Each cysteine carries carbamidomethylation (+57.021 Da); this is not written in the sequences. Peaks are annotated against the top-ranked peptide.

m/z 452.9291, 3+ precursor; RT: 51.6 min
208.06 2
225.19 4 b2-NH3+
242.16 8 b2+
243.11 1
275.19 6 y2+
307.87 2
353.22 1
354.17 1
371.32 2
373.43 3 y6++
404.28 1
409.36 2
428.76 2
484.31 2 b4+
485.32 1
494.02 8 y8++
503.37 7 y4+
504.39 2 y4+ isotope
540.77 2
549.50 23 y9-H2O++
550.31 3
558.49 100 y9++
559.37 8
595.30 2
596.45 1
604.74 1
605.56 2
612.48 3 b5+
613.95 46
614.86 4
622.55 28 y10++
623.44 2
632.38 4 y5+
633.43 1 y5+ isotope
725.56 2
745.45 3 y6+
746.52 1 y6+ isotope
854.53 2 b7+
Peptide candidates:
  LQEIQLEVEKK (high, 99%)
Molecular formula: C60H105N15O20
Theoretical neutral mass: 1355.7660 Da
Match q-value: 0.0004
From protein: Elongation factor Ts (tsf, Q601Z2)

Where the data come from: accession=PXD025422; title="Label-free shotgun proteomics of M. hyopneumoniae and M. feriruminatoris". The study's record names Mesomycoplasma hyopneumoniae 232 and Mycoplasma feriruminatoris. Digestion: trypsin. Recorded with CID fragmentation (instrument: LTQ Orbitrap Velos). Fragment m/z values are accurate only to about 0.5.